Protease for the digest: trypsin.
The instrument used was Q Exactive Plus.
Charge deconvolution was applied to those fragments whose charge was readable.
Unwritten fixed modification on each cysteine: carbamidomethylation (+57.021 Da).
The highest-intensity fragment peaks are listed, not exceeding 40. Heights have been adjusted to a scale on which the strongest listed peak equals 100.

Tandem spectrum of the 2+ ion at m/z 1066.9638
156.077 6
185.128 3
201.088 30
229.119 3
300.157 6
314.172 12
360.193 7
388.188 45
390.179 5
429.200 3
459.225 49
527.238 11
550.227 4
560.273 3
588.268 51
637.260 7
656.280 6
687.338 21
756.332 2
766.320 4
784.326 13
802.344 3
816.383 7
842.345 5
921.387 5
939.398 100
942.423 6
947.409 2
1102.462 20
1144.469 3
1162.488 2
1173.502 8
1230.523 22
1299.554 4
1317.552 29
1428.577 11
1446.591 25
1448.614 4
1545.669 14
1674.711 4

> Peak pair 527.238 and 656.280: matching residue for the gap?
Delta = 129.042; match: glutamate (E) (residue mass 129.043).

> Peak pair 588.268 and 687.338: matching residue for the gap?
Taking the difference yields 99.070, in agreement with valine (V), residue mass 99.068.

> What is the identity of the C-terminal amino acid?
Histidine, symbol H.

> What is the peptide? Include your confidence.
{"[Gln->pyro-Glu]-QYIAEVESGAYPGEEHSFH": "high"}

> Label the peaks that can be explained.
{"156.077": "y1", "185.128": "int IA", "201.088": "int AE", "229.119": "int EV", "300.157": "int AEV", "314.172": "int IAE", "360.193": "a3", "388.188": "b3", "390.179": "y3", "429.200": "int AEVE", "459.225": "b4", "527.238": "y4", "550.227": "int PGEEH", "560.273": "a5", "588.268": "b5", "637.260": "int PGEEHS", "656.280": "y5", "687.338": "b6", "816.383": "b7", "842.345": "y7", "921.387": "y8-H2O", "939.398": "y8", "942.423": "b9-H2O", "1102.462": "y9", "1173.502": "y10", "1230.523": "y11", "1299.554": "y12-H2O", "1317.552": "y12", "1428.577": "y13-H2O", "1446.591": "y13", "1545.669": "y14", "1674.711": "y15"}

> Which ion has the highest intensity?
The peak at m/z 939.398 belongs to y8, i.e. the last 8 residues (PGEEHSFH), charge 1+.

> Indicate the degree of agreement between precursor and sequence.
m/z (calc) = 1066.9634; error = +0.3 ppm.

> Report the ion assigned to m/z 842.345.
m/z: 842.345 | Ion: y7 | Description: the last 7 residues (GEEHSFH), charge 1+

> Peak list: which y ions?
y1, y3, y4, y5, y7, y8, y9, y10, y11, y12, y13, y14 and y15.